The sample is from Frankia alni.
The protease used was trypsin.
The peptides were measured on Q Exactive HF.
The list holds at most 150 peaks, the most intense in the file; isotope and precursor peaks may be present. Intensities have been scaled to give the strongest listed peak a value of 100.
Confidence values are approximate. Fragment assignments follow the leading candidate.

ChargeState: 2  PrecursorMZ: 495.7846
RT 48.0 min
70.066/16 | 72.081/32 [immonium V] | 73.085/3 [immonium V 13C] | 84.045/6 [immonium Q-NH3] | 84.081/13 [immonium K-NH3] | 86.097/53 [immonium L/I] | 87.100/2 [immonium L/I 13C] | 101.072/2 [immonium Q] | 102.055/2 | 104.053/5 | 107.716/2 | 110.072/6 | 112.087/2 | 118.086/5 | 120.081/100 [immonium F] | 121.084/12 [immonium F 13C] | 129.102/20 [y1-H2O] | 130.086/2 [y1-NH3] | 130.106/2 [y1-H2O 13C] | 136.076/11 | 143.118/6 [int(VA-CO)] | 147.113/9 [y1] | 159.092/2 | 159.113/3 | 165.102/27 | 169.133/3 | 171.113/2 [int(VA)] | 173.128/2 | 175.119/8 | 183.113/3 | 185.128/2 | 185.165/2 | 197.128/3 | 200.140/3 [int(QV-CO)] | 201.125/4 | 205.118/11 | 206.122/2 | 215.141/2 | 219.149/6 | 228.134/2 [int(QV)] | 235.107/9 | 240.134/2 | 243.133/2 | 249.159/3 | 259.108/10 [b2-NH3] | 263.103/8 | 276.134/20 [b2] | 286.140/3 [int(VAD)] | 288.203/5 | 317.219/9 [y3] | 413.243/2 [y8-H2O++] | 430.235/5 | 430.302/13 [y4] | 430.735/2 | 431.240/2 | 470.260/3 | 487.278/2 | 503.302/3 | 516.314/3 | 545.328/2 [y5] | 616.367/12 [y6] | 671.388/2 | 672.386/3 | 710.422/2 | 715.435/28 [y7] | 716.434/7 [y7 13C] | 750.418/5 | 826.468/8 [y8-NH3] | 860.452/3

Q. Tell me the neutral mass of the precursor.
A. M = (m/z − 1.00728) × 2 = 989.555 Da.

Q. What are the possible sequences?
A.
* FQVADIGLK: very strong, 99%

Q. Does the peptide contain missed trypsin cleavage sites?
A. No, none.

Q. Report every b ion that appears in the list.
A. b2.

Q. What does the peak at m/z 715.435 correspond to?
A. That's y7 at m/z 715.435, in other words the last 7 residues (VADIGLK), charge 1+.

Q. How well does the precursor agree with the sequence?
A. Theory gives m/z 495.7846; the error is then +0.1 ppm.